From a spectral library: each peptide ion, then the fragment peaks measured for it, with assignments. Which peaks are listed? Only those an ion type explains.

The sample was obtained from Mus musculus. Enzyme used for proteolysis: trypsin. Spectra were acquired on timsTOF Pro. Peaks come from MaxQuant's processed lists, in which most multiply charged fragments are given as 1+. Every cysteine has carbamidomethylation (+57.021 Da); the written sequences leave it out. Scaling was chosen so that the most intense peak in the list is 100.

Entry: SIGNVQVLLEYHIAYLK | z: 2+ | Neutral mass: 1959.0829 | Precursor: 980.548
m/e,height,annotation
372.186,4,b4
423.259,2,y3
443.260,5,a5
453.244,4,b5-H2O
454.230,2,b5-NH3
471.254,4,b5
494.298,2,y4
582.292,2,b6-NH3
599.310,3,b6
680.371,1,b7-H2O
681.355,3,b7-NH3
698.383,5,b7
744.440,3,y6
793.461,1,b8-H2O
907.501,5,y7
1036.543,4,y8
1149.623,1,y9
1262.715,5,y10
1489.835,1,y12
1702.960,1,y14
1759.973,8,y15
1960.086,100,prec
//
Probability: 99%